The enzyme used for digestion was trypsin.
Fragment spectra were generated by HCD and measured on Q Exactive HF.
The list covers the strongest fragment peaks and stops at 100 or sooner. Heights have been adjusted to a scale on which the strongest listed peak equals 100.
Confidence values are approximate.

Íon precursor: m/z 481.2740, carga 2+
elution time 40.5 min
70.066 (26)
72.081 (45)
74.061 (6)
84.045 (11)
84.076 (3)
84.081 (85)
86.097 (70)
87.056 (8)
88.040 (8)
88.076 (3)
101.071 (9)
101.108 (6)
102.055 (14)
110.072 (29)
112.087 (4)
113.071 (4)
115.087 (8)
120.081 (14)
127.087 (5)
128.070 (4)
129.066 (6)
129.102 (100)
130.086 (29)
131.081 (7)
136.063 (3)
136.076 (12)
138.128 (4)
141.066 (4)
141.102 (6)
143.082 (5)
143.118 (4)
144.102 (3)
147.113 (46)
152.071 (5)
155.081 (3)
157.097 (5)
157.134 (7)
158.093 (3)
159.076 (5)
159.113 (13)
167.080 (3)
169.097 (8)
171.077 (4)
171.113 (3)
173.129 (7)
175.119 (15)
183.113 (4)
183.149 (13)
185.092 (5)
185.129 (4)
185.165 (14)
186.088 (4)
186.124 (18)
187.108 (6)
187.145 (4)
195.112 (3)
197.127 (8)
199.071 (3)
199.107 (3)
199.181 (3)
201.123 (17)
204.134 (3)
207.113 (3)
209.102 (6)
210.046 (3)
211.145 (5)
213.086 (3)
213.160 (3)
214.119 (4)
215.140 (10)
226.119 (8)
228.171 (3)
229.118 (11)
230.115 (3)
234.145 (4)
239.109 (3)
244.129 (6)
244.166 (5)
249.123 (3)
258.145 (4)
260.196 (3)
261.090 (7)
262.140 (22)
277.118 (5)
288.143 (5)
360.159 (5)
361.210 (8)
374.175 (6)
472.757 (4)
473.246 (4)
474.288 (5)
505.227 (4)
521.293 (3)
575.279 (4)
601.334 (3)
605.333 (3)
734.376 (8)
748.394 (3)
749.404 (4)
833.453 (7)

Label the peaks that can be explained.
147.113 -> y1 | 262.140 -> y2 | 361.210 -> y3 | 474.288 -> y4 | 605.333 -> y5 | 734.376 -> y6 | 228.171 -> b2 | 601.334 -> b5 | 129.102 -> y1-18 | 130.086 -> y1-17 | 244.129 -> y2-18 | 211.145 -> b2-17 | 101.108 -> a1 | 472.757 -> prec-17^2+ | 360.159 -> int. VEM | 374.175 -> int. EML | 473.246 -> int. VEML | 72.081 -> imm V | 84.045 -> imm E-18 | 84.081 -> imm K-17 | 86.097 -> imm L/I | 88.040 -> imm D | 102.055 -> imm E

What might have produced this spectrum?
KVEMLVDK
Conf.: 99%

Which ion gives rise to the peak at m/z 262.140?
The identity of the m/z 262.140 peak is y2: the last 2 residues (DK), charge 1+.